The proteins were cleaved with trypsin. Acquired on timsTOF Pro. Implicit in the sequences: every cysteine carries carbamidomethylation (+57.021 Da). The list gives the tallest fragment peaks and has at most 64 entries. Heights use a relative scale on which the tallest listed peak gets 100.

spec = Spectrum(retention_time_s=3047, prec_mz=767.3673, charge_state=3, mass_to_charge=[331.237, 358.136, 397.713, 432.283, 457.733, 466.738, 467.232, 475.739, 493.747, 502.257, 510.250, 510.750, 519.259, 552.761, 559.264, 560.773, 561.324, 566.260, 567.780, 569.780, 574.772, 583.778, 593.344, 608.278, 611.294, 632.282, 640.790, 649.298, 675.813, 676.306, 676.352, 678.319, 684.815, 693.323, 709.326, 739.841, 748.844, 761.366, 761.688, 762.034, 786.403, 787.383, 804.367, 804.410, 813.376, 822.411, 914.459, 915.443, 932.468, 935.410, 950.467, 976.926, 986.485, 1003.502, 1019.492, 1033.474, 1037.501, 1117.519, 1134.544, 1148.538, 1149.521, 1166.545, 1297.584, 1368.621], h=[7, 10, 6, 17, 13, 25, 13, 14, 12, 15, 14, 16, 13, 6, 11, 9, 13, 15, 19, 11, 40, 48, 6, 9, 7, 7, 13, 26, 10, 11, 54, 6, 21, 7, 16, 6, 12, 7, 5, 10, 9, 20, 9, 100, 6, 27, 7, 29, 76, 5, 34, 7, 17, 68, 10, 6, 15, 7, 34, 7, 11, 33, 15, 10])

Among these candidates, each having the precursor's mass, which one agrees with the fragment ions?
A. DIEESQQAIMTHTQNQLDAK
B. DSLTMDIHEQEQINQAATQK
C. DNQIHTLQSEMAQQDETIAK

Option C. How many b and y ions does each candidate match? 0 for A, 0 for B and 29 for C.

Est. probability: 0.99
Assigned peaks: y3 331.24 | b3 358.14 | y4 432.28 | y8-H2O(2+) 457.73 | y8(2+) 466.74 | b8(2+) 475.74 | y9-NH3(2+) 493.75 | y9(2+) 502.26 | b9-H2O(2+) 510.25 | b9-H2O(2+) iso1 510.75 | b9(2+) 519.26 | y10-NH3(2+) 559.26 | y5 561.32 | y10(2+) 567.78 | b10-H2O(2+) 574.77 | b10(2+) 583.78 | b5 608.28 | b11(2+) 649.30 | y12(2+) 675.81 | b12-NH3(2+) 676.31 | y6 676.35 | b12(2+) 684.82 | b6 709.33 | y13(2+) 739.84 | b13(2+) 748.84 | parent-H2O(3+) 761.37 | parent-NH3(3+) 761.69 | y7-H2O 786.40 | y7-NH3 787.38 | b14-NH3(2+) 804.37 | y7 804.41 | b7 822.41 | y8-H2O 914.46 | y16(2+) 915.44 | y8 932.47 | b8 950.47 | b17-NH3(2+) 976.93 | y9-NH3 986.49 | y9 1003.50 | b9-H2O 1019.49 | b9 1037.50 | y10-NH3 1117.52 | y10 1134.54 | b10-H2O 1148.54 | b10-NH3 1149.52 | b10 1166.55 | b11 1297.58 | b12 1368.62